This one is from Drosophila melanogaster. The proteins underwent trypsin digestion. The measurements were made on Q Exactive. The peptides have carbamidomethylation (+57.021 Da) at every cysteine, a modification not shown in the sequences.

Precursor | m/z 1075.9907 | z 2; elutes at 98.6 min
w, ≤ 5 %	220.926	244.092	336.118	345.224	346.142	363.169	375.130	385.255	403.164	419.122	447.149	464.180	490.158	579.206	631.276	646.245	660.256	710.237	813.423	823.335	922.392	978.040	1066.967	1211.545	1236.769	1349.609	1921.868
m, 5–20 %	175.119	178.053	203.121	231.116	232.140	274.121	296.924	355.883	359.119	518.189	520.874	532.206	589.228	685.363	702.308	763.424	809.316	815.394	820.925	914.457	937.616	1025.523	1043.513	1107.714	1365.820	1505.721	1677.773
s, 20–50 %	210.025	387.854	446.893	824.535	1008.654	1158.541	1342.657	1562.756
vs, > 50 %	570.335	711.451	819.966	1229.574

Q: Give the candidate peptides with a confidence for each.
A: VMDQDGYIADETQDPQLGR
Confidence: secure

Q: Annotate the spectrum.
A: 570.335 y5; 1229.574 y11; 1342.657 y12; 1158.541 y10; 1562.756 y14; 1043.513 y9; 914.457 y8; 1677.773 y15; 232.140 y2; 589.228 b5; 685.363 y6; 359.119 int DQD; 203.121 a2; 1505.721 y13; 809.316 b7; 175.119 y1; 231.116 b2; 813.423 y7; 346.142 b3; 1066.967 precursor-H2O 2+; 336.118 int DGY; 244.092 int DQ; 1211.545 y11-H2O; 922.392 b8; 464.180 int QDGY; 375.130 int MDQ; 345.224 y3; 646.245 b6; 490.158 int MDQD

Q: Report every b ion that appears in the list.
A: b2, b3, b5, b6, b7 and b8.